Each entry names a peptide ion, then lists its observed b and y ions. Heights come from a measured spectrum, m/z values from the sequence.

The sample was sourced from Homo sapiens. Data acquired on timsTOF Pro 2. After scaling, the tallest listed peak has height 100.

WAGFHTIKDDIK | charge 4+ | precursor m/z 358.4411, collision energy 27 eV
- 375.224 <100> y(3)
- 731.430 <92> y(6)
- 832.477 <84> y(7)
- 366.219 <71> y(6) 2+
- 260.197 <71> y(2)
- 618.346 <68> y(5)
- 490.251 <64> y(4)
- 969.536 <62> y(8)

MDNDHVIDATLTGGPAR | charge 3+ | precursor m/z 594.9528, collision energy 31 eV
- 556.737 <100> b(10) 2+
- 457.252 <82> y(5)
- 663.803 <79> b(12) 2+
- 558.299 <75> y(6)
- 343.209 <63> y(3)
- 826.405 <51> y(16) 2+
- 470.695 <49> b(8) 2+
- 769.351 <40> b(15) 2+
- 825.356 <40> b(7)
- 772.431 <37> y(8)
- 613.203 <34> b(5)
- 843.468 <34> y(9)
- 671.383 <33> y(7)
- 246.156 <33> y(2)
- 400.230 <33> y(4)
- 1011.420 <31> b(9)
- 712.272 <28> b(6)
- 940.383 <27> b(8)
- 1112.468 <17> b(10)
- 613.280 <16> b(11) 2+

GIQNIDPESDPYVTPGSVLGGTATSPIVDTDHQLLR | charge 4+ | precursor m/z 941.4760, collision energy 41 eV
- 783.418 <100> y(14) 2+
- 947.505 <88> y(18) 2+
- 862.452 <84> y(16) 2+
- 954.453 <83> b(9)
- 997.039 <81> y(19) 2+
- 890.963 <79> y(17) 2+
- 1529.712 <74> b(14)
- 867.421 <73> b(8)
- 1069.480 <69> b(10)
- 641.325 <69> b(6)
- 413.214 <65> b(4)
- 997.506 <53> y(8)
- 526.298 <52> b(5)
- 1117.592 <47> y(22) 2+
- 1329.596 <40> b(12)
- 1096.575 <38> y(9)
- 1306.711 <29> y(11)

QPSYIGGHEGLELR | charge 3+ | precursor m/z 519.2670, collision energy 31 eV
- 540.793 <100> y(10) 2+
- 587.351 <47> y(5)
- 288.203 <46> y(2)
- 716.394 <44> y(6)
- 967.496 <40> y(9)
- 427.230 <39> y(7) 2+
- 853.453 <37> y(7)
- 910.474 <36> y(8)
- 530.330 <36> y(4)
- 417.246 <34> y(3)
- 665.841 <32> y(12) 2+
- 484.251 <30> y(9) 2+
- 476.214 <26> b(4)
- 622.325 <21> y(11) 2+
- 294.179 <11> y(5) 2+

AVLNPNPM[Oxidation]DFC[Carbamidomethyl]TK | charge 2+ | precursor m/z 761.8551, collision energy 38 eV
- 968.451 <100> b(9)
- 1125.470 <93> y(9)
- 609.336 <85> b(6)
- 1352.597 <69> y(11)
- 398.240 <58> b(4)
- 408.191 <48> y(3)
- 914.375 <28> y(7)

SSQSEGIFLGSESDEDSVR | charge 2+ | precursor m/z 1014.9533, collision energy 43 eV
- 1080.444 <100> y(10)
- 605.289 <69> y(5)
- 1006.484 <55> b(10)
- 519.205 <47> b(5)
- 1340.596 <47> y(12)
- 390.162 <46> b(4)
- 576.226 <46> b(6)
- 303.130 <42> b(3)
- 689.310 <42> b(7)
- 807.348 <33> y(7)
- 1193.528 <26> y(11)
- 836.378 <25> b(8)
- 361.219 <23> y(3)
- 1023.423 <19> y(9)
- 1510.702 <17> y(14)
- 1093.516 <13> b(11)
- 1309.591 <9> b(13)

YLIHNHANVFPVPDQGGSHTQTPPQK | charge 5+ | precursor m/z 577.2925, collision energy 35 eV
- 690.829 <100> y(13) 2+
- 482.243 <74> b(8) 2+
- 469.277 <64> y(4)
- 531.778 <60> b(9) 2+
- 739.355 <54> y(14) 2+
- 605.312 <49> b(10) 2+
- 910.950 <49> y(17) 2+
- 372.224 <48> y(3)
- 849.437 <41> b(7)
- 799.431 <37> y(7)
- 641.341 <32> b(5)
- 1062.548 <28> b(9)
- 1017.506 <20> y(19) 2+
- 1080.543 <13> y(10)

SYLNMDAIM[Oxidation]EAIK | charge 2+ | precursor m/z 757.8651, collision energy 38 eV
- 906.460 <100> y(8)
- 609.270 <92> b(5)
- 720.396 <80> y(6)
- 791.433 <77> y(7)
- 251.103 <75> b(2)
- 1151.543 <74> y(10)
- 607.312 <66> y(5)
- 364.187 <54> b(3)
- 478.230 <27> b(4)
- 331.234 <27> y(3)
- 908.418 <24> b(8)
- 1184.496 <21> b(10)
- 1264.628 <21> y(11)
- 724.297 <20> b(6)
- 1037.501 <19> y(9)
- 460.277 <17> y(4)
- 260.197 <12> y(2)

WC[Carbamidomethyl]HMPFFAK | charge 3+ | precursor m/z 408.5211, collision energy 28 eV
- 615.217 <100> b(4)
- 484.176 <93> b(3)
- 218.150 <57> y(2)
- 609.340 <40> y(5)
- 365.218 <39> y(3)
- 512.287 <32> y(4)
- 740.380 <12> y(6)